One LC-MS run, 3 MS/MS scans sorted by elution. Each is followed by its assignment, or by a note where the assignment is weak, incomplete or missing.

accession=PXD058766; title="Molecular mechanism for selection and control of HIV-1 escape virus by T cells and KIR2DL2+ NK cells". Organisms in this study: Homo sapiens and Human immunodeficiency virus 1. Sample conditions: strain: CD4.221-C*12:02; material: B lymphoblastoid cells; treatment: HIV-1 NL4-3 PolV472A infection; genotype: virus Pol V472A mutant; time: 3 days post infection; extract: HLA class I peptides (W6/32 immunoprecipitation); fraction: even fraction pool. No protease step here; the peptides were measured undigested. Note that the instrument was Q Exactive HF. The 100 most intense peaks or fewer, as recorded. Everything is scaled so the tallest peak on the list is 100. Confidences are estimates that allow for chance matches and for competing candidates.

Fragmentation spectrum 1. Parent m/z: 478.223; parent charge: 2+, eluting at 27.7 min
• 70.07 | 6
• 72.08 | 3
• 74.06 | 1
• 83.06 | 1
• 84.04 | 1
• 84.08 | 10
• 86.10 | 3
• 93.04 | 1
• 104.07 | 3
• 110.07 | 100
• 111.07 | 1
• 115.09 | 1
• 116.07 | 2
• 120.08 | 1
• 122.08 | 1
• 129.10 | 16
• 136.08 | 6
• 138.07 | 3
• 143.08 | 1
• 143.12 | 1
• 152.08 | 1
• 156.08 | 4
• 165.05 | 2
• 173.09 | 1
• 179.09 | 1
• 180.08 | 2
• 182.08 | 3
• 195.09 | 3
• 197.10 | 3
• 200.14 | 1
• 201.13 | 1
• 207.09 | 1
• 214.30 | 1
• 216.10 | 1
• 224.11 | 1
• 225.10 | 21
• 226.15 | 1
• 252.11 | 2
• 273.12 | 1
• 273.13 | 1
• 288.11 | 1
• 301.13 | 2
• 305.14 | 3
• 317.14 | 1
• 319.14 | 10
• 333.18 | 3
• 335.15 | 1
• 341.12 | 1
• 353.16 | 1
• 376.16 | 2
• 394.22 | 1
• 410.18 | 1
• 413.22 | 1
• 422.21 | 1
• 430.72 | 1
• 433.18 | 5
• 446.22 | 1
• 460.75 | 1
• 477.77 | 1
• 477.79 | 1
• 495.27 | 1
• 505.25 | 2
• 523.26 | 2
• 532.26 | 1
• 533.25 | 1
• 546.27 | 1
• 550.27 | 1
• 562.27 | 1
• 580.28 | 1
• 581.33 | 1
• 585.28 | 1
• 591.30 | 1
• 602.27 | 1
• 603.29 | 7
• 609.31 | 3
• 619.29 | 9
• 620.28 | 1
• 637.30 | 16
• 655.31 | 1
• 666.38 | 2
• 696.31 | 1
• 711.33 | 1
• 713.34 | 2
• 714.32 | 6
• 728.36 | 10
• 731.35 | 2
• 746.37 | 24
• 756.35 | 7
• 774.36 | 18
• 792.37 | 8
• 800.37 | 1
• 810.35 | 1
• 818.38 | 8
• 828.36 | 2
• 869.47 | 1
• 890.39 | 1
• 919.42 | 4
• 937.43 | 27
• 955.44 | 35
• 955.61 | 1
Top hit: HSQLGGWNG [90%]
Modified residues: none
Explained intensity: 45%
Protein's organism: Homo sapiens
Stretches of unproven order: L4-G5, W7-G9
Fragment annotation:
* 110.07 = imm H
* 955.44 = precursor
* 225.10 = b2
* 818.38 = y8
* 603.29 = y6
* 714.32 = y7-NH3
* 433.18 = y4
* 86.10 = imm L/I
* 197.10 = a2
* 505.25 = b5-H2O
* 376.16 = y3
* 523.26 = b5
* 731.35 = y7
* 301.13 = int(GGW)
* 562.27 = b6-H2O
* 207.09 = b2-H2O
* 800.37 = y8-H2O
* 335.15 = b3-H2O
* 580.28 = b6
* 84.04 = imm Q-NH3
* 495.27 = a5
* 353.16 = b3

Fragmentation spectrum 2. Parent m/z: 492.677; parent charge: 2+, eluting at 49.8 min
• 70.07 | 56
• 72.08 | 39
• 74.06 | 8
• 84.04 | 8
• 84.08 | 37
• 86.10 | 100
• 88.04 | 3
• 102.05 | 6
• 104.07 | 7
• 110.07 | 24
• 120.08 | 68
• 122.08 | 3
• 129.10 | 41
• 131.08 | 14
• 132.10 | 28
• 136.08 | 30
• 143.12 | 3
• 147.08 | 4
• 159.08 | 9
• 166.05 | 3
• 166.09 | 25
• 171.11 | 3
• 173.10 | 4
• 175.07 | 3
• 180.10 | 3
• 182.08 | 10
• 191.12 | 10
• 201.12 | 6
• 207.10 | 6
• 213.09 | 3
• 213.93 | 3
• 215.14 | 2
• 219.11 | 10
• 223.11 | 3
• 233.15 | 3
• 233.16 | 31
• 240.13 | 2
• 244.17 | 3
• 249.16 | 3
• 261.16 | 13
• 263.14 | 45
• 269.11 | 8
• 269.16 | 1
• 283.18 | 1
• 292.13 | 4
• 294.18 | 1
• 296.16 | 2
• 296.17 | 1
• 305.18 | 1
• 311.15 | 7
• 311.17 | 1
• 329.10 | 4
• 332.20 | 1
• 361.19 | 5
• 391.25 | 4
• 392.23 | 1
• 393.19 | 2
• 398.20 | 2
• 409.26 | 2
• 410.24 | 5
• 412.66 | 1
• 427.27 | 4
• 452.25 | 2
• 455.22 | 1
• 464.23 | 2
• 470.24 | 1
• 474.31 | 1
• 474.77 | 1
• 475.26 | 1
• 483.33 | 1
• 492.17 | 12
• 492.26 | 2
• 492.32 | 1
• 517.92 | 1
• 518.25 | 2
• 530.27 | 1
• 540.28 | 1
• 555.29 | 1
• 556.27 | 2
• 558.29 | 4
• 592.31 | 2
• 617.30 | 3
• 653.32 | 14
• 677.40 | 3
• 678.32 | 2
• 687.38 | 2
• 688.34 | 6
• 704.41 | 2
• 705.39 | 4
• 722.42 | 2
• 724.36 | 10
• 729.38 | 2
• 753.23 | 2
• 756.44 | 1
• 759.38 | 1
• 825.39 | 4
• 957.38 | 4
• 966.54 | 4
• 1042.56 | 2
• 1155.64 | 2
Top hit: unknown

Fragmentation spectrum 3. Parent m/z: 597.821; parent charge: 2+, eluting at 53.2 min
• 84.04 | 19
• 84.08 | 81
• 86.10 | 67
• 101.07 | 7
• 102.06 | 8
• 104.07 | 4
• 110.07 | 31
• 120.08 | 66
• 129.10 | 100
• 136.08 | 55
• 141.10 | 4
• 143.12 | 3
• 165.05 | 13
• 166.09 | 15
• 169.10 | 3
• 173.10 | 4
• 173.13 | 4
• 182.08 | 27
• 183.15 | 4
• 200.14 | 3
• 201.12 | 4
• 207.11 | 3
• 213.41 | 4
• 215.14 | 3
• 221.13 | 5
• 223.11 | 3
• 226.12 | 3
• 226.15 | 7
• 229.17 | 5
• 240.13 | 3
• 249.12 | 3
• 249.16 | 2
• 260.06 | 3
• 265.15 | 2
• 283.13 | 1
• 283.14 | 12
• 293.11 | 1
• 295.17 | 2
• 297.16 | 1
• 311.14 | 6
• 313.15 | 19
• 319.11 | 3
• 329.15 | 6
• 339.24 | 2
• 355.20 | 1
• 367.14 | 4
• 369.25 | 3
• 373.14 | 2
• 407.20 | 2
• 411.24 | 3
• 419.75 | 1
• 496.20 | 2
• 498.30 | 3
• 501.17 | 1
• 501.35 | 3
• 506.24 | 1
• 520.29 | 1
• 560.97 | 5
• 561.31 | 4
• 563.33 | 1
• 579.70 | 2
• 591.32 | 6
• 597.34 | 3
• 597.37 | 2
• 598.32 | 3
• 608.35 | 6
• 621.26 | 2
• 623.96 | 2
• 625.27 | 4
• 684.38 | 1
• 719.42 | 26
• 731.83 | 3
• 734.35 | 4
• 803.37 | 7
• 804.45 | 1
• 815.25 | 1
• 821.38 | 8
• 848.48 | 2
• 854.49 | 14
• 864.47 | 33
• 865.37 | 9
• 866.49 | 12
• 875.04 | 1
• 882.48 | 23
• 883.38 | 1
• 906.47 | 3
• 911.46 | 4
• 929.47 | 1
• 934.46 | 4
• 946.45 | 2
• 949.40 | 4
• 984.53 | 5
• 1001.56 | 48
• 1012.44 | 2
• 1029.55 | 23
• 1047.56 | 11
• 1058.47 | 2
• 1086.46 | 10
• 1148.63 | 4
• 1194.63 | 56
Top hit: YSRLAKYFF [90%]
Modified residues: none
Explained intensity: 53%
Protein's organism: Homo sapiens
Stretches of unproven order: Y1-R3
Fragment annotation:
* 84.08 = imm K-NH3
* 86.10 = imm L/I
* 120.08 = imm F
* 1194.63 = precursor
* 136.08 = imm Y
* 1001.56 = a8
* 864.47 = b7-H2O
* 719.42 = b6
* 882.48 = b7
* 1029.55 = b8
* 313.15 = y2
* 166.09 = y1
* 854.49 = a7
* 591.32 = b5
* 223.11 = a2
* 407.20 = b3
* 563.33 = a5
* 520.29 = b4